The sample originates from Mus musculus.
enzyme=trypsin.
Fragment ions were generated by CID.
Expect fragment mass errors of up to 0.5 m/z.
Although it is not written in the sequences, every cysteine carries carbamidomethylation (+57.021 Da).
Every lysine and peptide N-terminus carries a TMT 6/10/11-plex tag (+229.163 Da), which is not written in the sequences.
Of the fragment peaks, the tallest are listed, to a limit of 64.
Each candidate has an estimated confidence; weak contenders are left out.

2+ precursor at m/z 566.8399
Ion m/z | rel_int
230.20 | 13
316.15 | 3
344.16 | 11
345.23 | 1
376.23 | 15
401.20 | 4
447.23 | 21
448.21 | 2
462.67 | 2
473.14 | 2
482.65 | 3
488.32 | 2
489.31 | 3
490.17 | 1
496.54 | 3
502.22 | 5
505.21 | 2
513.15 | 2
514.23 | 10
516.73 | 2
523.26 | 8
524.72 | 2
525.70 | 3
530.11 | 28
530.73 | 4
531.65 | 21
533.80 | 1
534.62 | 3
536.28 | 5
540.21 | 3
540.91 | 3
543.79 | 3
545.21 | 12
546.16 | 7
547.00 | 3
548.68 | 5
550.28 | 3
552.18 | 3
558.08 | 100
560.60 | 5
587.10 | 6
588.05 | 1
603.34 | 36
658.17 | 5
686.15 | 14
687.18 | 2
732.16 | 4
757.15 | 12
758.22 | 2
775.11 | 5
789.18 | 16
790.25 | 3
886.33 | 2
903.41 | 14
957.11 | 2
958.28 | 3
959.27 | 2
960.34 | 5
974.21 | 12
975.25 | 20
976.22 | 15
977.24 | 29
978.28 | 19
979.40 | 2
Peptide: NGEGVAK
Estimated confidence: secure, 99%
Other candidates: nothing close
Theoretical neutral mass: 1131.6654 Da; Bond coverage: 6 of 6; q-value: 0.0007; From protein: Potassium voltage-gated channel subfamily B member 1 (Kcnb1, Q03717); Protein positions: 468-474; Species: Mus musculus; Residues the ladder does not order: none
Peaks accounted for:
316.15 → a1
344.16 → b1
376.23 → y1
401.20 → b2
447.23 → y2
448.21 → y2 isotope
502.22 → a3
530.11 → b3
558.08 → p-H2O++
587.10 → b4
588.05 → b4 isotope
603.34 → y4
658.17 → a5
686.15 → b5
687.18 → b5 isotope
732.16 → y5
757.15 → b6
758.22 → b6 isotope
789.18 → y6
790.25 → y6 isotope